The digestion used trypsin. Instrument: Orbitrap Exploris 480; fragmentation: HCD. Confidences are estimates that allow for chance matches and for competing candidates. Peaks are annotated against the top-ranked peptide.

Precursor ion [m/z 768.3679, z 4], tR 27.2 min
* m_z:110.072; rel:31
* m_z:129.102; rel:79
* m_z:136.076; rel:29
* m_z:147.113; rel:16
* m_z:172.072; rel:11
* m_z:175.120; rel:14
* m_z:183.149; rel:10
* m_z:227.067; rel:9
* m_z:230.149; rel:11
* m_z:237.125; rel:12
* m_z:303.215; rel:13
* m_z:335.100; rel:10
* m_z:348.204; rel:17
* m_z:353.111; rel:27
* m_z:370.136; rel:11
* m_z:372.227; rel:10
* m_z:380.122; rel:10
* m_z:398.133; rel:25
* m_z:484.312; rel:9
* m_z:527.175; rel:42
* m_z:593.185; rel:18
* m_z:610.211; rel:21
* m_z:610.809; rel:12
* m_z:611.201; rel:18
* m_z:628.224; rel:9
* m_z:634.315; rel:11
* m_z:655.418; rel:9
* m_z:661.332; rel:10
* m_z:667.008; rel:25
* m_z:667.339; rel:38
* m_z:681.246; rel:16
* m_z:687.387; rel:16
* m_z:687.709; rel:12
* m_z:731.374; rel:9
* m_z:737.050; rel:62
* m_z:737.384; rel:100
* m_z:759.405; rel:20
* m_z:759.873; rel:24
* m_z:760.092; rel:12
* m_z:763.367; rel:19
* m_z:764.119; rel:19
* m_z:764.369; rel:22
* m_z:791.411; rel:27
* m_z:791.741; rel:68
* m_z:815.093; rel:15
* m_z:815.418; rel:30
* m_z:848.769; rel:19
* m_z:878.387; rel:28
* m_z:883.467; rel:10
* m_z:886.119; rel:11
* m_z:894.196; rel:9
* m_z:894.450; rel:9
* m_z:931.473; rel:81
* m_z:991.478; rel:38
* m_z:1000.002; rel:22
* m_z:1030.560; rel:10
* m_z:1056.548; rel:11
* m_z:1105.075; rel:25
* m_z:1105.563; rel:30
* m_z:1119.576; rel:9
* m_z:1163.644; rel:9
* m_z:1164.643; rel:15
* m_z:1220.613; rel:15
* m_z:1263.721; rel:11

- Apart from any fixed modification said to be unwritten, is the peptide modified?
  Yes, this peptide has cyclisation to pyroglutamate on the N-terminus.

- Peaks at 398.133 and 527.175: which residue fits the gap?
  Taking the difference yields 129.042, in agreement with glutamate (E), residue mass 129.043.

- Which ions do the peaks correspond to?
  H immonium = 110.07, Y immonium = 136.08, GN internal = 172.07, y1 = 175.12, b2 = 227.07, TK internal = 230.15, y2 = 303.22, PIH internal = 348.20, a4 = 370.14, b4-H2O = 380.12, b4 = 398.13, b5 = 527.18, b6-H2O = 610.21, y10²⁺ = 610.81, b6-NH3 = 611.20, b6 = 628.22, y5 = 634.32, y17³⁺ = 667.01, y17³⁺ M+1 = 667.34, b7-H2O = 681.25, y19³⁺ = 737.05, y19³⁺ M+1 = 737.38, y6 = 763.37, prec-NH3⁴⁺ = 764.12, prec-NH3⁴⁺ M+1 = 764.37, y20³⁺ = 791.41, y20³⁺ M+1 = 791.74, y21³⁺ = 815.09, y22³⁺ = 848.77, y7 = 878.39, y16²⁺ = 931.47, y8 = 991.48, y17²⁺ = 1000.00, y18²⁺ = 1056.55, y19²⁺ = 1105.08, y9 = 1119.58, y10 = 1220.61

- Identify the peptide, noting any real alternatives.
  1) (pyro)-QDGNETAYPIHPSNVMITKLDESDEKR, probability 99%

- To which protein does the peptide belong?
  Large ribosomal subunit protein uL24 (rpl24, Q6LXE2, Methanococcus maripaludis), residues 87 to 113.

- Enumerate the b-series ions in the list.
  b2, b4, b5 and b6.